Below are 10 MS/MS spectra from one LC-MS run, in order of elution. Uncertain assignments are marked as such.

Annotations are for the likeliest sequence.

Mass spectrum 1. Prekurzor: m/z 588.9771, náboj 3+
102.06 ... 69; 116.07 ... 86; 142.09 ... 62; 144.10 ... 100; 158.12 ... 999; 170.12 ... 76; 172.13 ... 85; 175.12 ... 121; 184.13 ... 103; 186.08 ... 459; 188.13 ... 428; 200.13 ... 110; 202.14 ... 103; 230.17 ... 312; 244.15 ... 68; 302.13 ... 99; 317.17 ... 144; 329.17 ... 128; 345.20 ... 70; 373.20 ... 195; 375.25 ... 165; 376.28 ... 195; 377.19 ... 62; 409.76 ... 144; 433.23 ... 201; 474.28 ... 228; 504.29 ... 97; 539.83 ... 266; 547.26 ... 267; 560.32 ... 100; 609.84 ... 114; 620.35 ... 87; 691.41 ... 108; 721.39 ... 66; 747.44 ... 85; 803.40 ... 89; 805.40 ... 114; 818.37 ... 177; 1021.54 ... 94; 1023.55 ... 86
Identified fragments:
cleaved tag	230.17
b3	547.26
y6^2	474.28
b6	818.37
y5^2	409.76
y1	175.12
y9^2	609.84
b1	345.20
imm(E)	102.06
Sequence: [TMT6plex]-DSDVGDEAQSK[TMT6plex]R, tentative, 40% / another sequence or form, tentative, 60%

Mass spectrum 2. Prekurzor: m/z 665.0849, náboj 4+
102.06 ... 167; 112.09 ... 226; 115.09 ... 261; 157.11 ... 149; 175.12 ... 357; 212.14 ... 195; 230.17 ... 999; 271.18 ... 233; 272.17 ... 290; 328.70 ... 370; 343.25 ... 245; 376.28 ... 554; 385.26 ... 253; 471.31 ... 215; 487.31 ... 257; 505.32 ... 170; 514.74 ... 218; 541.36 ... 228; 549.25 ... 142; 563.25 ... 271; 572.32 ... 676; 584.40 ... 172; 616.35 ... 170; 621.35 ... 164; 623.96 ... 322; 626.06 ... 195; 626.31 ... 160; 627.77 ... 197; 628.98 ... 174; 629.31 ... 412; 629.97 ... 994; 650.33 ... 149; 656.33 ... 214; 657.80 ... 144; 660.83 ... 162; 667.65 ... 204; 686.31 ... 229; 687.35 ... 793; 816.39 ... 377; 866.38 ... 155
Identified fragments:
cleaved tag	230.17
b5	687.35
b4	572.32
b15^3	629.31
b6	816.39
y5^2	328.70
y1	175.12
y2	272.17
y3	385.26
b1	343.25
y4^2	271.18
y4	541.36
imm(R-NH3)	112.09
b16^3	667.65
imm(E)	102.06
y1-H2O	157.11
Sequence: [TMT6plex]-LGGDDEERESSLRPDDDRIPR at M+1, confident, 99%

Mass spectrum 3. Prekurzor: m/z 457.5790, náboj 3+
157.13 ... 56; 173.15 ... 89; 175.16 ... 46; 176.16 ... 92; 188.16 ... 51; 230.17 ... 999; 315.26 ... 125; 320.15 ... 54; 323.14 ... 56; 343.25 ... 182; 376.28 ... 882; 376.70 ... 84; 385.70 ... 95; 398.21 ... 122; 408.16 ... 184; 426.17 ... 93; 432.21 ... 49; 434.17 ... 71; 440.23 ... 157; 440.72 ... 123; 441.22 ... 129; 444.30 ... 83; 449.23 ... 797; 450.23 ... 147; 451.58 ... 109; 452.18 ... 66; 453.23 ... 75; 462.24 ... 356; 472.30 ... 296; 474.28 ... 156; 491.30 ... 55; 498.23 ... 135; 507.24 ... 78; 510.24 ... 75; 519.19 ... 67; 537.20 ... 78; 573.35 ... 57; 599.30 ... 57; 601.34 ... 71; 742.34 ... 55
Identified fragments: no assignments
Sequence: no peptide assigned

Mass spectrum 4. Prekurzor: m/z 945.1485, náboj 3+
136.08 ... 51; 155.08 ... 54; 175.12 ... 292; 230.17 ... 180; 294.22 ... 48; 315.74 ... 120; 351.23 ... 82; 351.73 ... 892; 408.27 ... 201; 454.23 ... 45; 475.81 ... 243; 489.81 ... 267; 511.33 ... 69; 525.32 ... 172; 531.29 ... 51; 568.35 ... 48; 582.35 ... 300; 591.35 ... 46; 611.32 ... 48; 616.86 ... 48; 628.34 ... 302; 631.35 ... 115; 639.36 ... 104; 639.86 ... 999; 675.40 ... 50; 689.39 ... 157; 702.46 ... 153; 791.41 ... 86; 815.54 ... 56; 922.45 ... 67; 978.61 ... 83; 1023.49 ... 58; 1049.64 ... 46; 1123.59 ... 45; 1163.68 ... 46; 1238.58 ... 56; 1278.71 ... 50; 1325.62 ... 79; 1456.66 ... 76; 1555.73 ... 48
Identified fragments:
b7^2	639.86
b2^2	351.73
y6	628.34
b6^2	582.35
y1	175.12
b4^2	489.81
b3^2	408.27
cleaved tag	230.17
b5^2	525.32
b8^2	689.39
b2	702.46
b7-NH3^2	631.35
y7	791.41
b4	978.61
y13	1325.62
y14	1456.66
y8	922.45
y9	1023.49
b3	815.54
y12	1238.58
internal PG	155.08
imm(Y)	136.08
y5	531.29
b7	1278.71
y15	1555.73
b1^2	294.22
y6-NH3	611.32
b6	1163.68
b5	1049.64
internal PGIAD	454.23
Sequence: [TMT6plex]-K[TMT6plex]DLYANN[Deamidated]VMSGGTTMYPGIADR, confident, 99%

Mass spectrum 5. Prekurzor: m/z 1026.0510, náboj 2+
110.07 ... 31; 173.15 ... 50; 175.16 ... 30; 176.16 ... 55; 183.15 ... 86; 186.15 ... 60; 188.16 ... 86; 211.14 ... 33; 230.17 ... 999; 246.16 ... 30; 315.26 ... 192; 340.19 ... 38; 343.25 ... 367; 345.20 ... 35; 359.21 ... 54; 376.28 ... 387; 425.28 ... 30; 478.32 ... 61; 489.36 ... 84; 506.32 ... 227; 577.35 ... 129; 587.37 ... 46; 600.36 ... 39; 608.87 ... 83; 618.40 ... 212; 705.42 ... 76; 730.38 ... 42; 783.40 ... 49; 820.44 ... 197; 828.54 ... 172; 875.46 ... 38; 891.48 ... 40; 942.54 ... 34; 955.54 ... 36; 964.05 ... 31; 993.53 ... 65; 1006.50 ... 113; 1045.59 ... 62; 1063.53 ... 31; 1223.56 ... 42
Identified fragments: no assignments
Sequence: no peptide assigned

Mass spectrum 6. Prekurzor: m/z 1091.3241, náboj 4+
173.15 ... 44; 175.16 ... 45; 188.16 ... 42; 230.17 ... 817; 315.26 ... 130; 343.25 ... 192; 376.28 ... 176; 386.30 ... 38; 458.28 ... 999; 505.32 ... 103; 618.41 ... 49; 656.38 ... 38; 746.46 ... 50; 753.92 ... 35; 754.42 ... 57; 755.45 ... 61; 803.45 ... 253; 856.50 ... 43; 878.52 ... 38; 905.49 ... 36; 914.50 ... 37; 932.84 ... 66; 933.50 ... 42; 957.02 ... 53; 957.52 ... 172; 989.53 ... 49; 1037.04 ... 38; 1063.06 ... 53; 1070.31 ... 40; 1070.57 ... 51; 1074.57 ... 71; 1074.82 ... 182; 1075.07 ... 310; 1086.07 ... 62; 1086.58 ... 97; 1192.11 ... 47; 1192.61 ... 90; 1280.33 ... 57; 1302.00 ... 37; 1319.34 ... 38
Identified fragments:
b2	458.28
cleaved tag	230.17
prec-CH4SO^4 iso2	1075.07
y10^2	803.45
b1	343.25
prec-CH4SO^4 iso1	1074.82
y1	376.28
a1	315.26
y2	505.32
y15^2 iso1	1086.58
y17^2 iso1	1192.61
prec-CH4SO^4	1074.57
y15^2	1086.07
b5	755.45
y9^2 iso1	754.42
y4	746.46
y3	618.41
y17^2	1192.11
b6	856.50
b4	656.38
y9^2	753.92
Sequence: [TMT6plex]-IDPTVTM[Oxidation]MQVEEK[TMT6plex]PDVTYSDVGGC[Carbamidomethyl]K[TMT6plex]EQIEK[TMT6plex] at M+3, tentative, 45% / [TMT6plex]-IDPTVTMM[Oxidation]QVEEK[TMT6plex]PDVTYSDVGGC[Carbamidomethyl]K[TMT6plex]EQIEK[TMT6plex] at M+3, tentative, 40%
The peaks do not settle the modification site.

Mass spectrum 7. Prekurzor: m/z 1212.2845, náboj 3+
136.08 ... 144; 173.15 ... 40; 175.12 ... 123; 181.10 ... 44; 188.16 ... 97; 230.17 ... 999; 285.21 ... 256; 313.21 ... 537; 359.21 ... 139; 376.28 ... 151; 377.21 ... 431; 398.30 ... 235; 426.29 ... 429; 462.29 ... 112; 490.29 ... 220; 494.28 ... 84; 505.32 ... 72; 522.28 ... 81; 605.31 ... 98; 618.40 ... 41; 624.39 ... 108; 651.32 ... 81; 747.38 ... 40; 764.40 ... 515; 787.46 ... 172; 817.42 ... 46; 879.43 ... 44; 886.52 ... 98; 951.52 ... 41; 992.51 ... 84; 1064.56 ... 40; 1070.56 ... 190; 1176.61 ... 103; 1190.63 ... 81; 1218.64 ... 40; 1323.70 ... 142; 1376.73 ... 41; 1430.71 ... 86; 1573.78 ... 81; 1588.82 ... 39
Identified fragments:
cleaved tag	230.17
y7	764.40
b1	377.21
b2-CH4SO	426.29
b2	490.29
y18^2	1070.56
b5-CH4SO	787.46
imm(Y)	136.08
y12	1323.70
y1	175.12
a2	462.29
b4-CH4SO	624.39
y20^2	1176.61
b6-CH4SO	886.52
y9	992.51
y6	651.32
y8	879.43
y7-NH3	747.38
b9-CH4SO	1218.64
Sequence: [TMT6plex]-M[Oxidation]LPTYVC[Carbamidomethyl]ATPDGTEK[TMT6plex]GDFLALDLGGTNFR at M+1, fairly confident, 85% / another sequence or form, doubtful, 15%

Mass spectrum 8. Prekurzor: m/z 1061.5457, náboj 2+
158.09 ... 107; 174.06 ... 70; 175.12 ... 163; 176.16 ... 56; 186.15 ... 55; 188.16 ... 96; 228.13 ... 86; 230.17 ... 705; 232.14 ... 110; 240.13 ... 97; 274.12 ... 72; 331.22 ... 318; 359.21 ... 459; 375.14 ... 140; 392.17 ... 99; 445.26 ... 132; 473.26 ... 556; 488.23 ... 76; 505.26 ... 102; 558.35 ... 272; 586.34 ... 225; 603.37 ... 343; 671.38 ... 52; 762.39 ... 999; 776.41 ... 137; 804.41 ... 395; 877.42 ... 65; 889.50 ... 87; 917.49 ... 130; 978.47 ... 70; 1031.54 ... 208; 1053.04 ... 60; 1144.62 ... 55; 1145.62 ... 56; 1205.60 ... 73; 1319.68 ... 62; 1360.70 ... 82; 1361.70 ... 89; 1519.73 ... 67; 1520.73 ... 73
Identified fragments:
y7	762.39
cleaved tag	230.17
b2	473.26
b1	359.21
b4	804.41
a1	331.22
a3	558.35
b3	586.34
b6	1031.54
y1	175.12
y3-NH3	375.14
a4	776.41
a2	445.26
b5	917.49
y2	232.14
y1-NH3	158.09
y4	505.26
y3	392.17
b9 iso1	1361.70
a5	889.50
internal NL	228.13
b9	1360.70
y4-NH3	488.23
y11	1205.60
y13-NH3 iso1	1520.73
internal LC[Carbamidomethyl]	274.12
y9	978.47
y13-NH3	1519.73
y8	877.42
prec-NH3^2	1053.04
b7 iso1	1145.62
b7	1144.62
Sequence: [TMT6plex]-ENLW[Dioxidation]LNLTDGSILC[Carbamidomethyl]GR, fairly confident, 90%

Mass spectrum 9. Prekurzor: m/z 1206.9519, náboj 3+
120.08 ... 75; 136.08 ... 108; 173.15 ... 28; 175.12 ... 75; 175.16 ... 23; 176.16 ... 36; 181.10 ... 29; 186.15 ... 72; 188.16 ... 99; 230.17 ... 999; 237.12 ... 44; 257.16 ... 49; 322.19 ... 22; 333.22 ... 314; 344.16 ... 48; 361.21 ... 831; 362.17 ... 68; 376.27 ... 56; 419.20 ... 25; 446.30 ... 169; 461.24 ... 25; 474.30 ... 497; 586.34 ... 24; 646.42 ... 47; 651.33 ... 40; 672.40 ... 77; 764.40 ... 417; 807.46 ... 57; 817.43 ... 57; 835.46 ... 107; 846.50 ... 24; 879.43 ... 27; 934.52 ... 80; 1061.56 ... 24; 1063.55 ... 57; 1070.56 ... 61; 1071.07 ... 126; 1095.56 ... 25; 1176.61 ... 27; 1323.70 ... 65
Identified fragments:
cleaved tag	230.17
b1	361.21
b2	474.30
y7	764.40
a1	333.22
a2	446.30
y18^2 iso1	1071.07
imm(Y)	136.08
b5	835.46
b6	934.52
b4	672.40
y1	175.12
imm(F)	120.08
internal PTY	362.17
y12	1323.70
y18^2	1070.56
a5	807.46
y10	1063.55
internal PTY-H2O	344.16
y6	651.33
y20^2	1176.61
y8	879.43
internal PTYV	461.24
y3-NH3	419.20
y18-H2O^2	1061.56
y2	322.19
Sequence: [TMT6plex]-MLPTYVC[Carbamidomethyl]ATPDGTEK[TMT6plex]GDFLALDLGGTNFR at M+1, confident, 99%

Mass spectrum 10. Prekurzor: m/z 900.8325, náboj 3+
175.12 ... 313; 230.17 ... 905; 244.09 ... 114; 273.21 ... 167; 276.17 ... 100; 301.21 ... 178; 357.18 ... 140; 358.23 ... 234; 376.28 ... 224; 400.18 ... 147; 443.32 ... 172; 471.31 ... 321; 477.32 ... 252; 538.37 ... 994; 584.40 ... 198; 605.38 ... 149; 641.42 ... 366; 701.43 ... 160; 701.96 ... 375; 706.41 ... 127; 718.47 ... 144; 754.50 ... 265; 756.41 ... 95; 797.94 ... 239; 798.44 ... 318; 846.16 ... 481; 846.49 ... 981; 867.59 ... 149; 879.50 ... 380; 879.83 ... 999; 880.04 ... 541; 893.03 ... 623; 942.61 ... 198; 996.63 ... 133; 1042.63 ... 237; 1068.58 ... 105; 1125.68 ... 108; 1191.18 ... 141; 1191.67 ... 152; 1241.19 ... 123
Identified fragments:
prec-CH4SO^3 iso1	879.83
cleaved tag	230.17
prec-CH4SO^3	879.50
b5	641.42
b3	471.31
y1	175.12
b6	754.50
y8	1042.63
b2	358.23
b4	584.40
b1	301.21
a3	443.32
a1	273.21
y6	701.43
b7	867.59
b8	996.63
b9	1125.68
y2	276.17
Sequence: [TMT6plex]-AGLLGLLEEM[Oxidation]RDDK[Succinyl]LAQLITR, leaning, 65% / another sequence or form, doubtful, 35%

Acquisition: Organism of origin: Mus musculus. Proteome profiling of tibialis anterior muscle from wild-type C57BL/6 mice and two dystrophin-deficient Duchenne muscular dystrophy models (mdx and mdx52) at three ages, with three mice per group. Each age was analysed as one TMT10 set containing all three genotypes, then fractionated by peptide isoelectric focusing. Recorded for this sample: strain: C57BL/6 background; material: tibialis anterior muscle; health: mixed: healthy and Duchenne muscular dystrophy models; time: 16 weeks of age; multiplexed genotypes: wild type, mdx, mdx52 (3 mice each); fraction: IEF fraction 28. Proteolysis was carried out with trypsin. Fragmentation: HCD; instrument: Q Exactive.